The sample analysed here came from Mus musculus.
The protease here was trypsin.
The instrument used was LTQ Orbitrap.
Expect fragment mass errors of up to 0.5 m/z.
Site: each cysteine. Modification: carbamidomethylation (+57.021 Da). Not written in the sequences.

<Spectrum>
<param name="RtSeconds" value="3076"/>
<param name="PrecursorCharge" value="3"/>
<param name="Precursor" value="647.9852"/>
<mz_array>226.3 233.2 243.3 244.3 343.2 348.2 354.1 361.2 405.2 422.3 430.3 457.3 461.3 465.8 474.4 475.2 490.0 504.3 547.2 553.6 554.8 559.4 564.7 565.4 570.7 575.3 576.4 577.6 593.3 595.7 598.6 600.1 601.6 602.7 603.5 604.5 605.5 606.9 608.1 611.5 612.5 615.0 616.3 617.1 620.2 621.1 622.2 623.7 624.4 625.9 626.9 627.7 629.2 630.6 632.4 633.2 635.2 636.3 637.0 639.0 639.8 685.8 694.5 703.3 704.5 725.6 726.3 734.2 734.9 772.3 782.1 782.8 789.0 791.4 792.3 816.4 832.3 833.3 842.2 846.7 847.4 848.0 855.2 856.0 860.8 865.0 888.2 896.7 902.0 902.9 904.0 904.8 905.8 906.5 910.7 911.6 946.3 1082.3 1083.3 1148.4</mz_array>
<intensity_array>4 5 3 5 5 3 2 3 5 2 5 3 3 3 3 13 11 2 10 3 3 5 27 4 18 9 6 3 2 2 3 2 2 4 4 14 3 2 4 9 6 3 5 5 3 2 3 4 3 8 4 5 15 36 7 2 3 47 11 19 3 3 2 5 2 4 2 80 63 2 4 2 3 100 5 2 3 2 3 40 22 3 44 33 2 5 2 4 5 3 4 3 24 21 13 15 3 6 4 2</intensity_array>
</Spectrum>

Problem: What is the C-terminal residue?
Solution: R = arginine.

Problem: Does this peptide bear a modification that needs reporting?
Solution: Yes. Present: a heavy SILAC label on R16.

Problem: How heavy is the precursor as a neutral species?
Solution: 1940.934 Da, i.e. (m/z − 1.00728) × 3.

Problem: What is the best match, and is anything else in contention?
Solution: MTQNPNYYNLQGISHR[Label:13C(6)]
Reliability: secure

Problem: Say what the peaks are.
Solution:
m/z 405.2: y3
m/z 575.3: y5
m/z 703.3: y6
m/z 816.4: y7
m/z 547.2: y9^2
m/z 629.2: y10^2
m/z 734.2: y12^2
m/z 490.0: y12^3
m/z 791.4: y13^2
m/z 855.2: y14^2
m/z 570.7: y14^3
m/z 905.8: y15^2
m/z 604.5: y15^3
m/z 233.2: b2
m/z 361.2: b3
m/z 475.2: b4
m/z 846.7: y14-H2O^2
m/z 564.7: y14-H2O^3
m/z 611.5: b10-H2O^2
m/z 704.5: y6 13C

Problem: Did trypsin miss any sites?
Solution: Missed sites: 0.

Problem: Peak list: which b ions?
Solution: b2, b3 and b4.